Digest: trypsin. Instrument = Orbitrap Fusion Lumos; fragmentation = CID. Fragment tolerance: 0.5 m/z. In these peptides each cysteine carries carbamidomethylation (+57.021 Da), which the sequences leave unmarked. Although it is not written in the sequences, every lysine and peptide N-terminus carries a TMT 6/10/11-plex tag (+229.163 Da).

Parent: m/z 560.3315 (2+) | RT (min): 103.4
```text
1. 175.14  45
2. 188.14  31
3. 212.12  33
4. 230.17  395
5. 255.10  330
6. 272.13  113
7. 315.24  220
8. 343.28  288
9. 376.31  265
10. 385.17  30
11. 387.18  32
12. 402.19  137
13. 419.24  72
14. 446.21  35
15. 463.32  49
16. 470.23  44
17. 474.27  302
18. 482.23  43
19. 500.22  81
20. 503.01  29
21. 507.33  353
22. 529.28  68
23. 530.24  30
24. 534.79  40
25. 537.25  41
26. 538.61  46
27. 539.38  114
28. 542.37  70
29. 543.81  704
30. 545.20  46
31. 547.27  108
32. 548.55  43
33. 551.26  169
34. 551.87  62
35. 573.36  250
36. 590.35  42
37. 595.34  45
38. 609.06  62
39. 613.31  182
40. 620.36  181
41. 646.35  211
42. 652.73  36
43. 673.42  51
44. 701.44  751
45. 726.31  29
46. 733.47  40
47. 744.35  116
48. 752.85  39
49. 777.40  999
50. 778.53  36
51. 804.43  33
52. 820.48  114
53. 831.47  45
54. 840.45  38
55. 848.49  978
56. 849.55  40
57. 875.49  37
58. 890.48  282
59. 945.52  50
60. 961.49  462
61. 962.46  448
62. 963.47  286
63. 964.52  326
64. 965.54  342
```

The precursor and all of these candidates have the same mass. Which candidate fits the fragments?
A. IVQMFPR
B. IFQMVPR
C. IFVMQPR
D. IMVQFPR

D, IMVQFPR.

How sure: secure, 99%
Ion assignments: 777.40: y6; 848.49: b5; 701.44: b4; 255.10: y2-NH3; 474.27: b2; 343.28: b1; 573.36: b3; 315.24: a1; 646.35: y5; 551.26: precursor-H2O++; 402.19: y3-NH3; 820.48: a5; 272.13: y2; 547.27: y4; 419.24: y3; 529.28: y4-H2O; 673.42: a4; 945.52: b6; 831.47: b5-NH3; 175.14: y1; 849.55: b5 isotope; 778.53: y6 isotope; 446.21: a2